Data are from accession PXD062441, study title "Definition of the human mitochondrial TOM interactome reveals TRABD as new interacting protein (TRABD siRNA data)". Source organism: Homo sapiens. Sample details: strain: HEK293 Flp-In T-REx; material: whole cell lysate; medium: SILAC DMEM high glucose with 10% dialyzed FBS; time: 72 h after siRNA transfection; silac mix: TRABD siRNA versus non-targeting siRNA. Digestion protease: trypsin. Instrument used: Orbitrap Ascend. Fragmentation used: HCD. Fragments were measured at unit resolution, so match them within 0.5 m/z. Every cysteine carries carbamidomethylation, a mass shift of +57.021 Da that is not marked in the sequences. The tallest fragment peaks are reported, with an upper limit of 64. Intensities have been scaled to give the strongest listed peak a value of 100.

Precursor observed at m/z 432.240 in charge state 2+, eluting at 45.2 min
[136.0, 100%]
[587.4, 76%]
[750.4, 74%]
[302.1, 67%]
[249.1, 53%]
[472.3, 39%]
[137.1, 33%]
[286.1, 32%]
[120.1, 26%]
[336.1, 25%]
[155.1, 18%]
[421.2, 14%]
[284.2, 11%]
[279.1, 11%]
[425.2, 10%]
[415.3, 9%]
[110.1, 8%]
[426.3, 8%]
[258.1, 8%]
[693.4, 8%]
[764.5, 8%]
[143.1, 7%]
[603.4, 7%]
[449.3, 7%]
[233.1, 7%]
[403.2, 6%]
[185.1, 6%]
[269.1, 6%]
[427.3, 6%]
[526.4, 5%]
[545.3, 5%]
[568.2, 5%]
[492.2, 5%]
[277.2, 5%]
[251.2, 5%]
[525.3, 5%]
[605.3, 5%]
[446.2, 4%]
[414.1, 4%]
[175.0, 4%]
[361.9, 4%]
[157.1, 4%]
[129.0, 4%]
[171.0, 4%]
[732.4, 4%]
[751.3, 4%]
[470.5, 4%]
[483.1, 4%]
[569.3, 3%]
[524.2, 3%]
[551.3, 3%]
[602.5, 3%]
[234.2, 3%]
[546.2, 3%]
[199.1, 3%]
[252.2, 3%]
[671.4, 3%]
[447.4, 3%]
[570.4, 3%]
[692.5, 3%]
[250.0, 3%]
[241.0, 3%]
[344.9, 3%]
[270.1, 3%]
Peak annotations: {"immonium F": 120.1, "immonium Y": 136.0, "y1+": 155.1, "a2+": 249.1, "b2+": 277.2, "y2-H2O+": 284.2, "y2+": 302.1, "y3+": 415.3, "a4+": 421.2, "b4+": 449.3, "y4+": 472.3, "y5+": 587.4, "y6-H2O+": 732.4, "y6+": 750.4, "y6+ 13C": 751.3}
Match: LYDGLFK(+8.01)
ID confidence: 99%
Elemental formula: C36[13C]6H62N6[15N]2O11
Calculated mass: 862.4680 Da
Explained intensity: 61%
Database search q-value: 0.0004
Taxon: Homo sapiens
Neutral mass: 862.465 Da
Order taken from the database: none